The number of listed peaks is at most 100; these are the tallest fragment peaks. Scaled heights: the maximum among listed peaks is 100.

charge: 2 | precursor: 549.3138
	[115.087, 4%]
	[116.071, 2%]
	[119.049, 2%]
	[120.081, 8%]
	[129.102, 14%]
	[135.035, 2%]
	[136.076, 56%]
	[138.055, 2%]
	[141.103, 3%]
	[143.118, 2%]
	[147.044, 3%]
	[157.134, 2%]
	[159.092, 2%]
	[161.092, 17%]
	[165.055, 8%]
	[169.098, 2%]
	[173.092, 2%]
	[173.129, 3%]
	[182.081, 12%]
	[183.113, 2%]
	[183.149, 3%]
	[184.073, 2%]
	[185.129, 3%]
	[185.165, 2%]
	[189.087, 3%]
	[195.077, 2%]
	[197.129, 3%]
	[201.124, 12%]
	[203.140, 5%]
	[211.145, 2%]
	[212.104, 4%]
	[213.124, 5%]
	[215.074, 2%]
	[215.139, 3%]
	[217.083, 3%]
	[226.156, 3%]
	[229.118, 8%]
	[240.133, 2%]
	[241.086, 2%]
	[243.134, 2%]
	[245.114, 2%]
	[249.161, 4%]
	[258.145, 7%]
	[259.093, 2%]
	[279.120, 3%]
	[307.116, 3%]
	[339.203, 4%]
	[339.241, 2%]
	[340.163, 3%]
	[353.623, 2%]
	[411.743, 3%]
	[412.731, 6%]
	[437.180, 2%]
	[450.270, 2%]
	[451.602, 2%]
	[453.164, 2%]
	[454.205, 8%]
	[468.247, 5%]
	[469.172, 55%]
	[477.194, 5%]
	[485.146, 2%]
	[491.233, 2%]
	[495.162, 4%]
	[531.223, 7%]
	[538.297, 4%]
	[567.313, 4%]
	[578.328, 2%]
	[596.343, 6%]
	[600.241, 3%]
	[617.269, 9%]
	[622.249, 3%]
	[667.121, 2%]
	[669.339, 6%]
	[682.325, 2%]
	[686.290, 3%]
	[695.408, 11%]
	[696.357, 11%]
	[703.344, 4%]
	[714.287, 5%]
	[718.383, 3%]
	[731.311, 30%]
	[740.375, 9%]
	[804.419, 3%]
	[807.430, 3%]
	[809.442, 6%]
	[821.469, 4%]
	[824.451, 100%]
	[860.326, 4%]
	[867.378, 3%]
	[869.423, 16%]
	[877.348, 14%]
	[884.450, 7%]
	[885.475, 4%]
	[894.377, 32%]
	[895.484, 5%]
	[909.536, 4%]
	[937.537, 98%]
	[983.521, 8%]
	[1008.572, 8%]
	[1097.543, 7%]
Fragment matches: 161.09 (y2 +AA); 226.16 (b2 +KP); 339.24 (b3 +L); 596.34 (b5 +QE); 695.41 (b6 +V); 824.45 (b7 +E); 412.73 (b7^2); 937.54 (b8 +I); 1008.57 (b9 +A); 450.27 (b4-NH3); 578.33 (b5-H2O); 339.20 (b6-H2O^2); 807.43 (b7-NH3); 909.54 (a8); 468.25 (internal-PLQE); 567.31 (internal-PLQEV); 696.36 (internal-PLQEVE)
Proposed peptide: KPLQEVEIAA
Certainty: confident
Mods: none
Molecular formula: C49H84N12O16
Theoretical neutral mass: 1096.6128 Da
Error: +0.2 ppm
Explained intensity: 36%
Bonds covered: 7 of 9
Measured neutral mass: 1096.613 Da
Residues the ladder does not order: K1-P2, Q4-E5

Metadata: The sample material stems from Homo sapiens. Sample conditions: material: primary tumor tissue (large intestine); clinical group: mucinous adenocarcinoma; extract: HLA class I peptides (W6/32 immunoprecipitation). A protease was not used on the sample before the peptides were measured. The mass spectrometer was Orbitrap Ascend.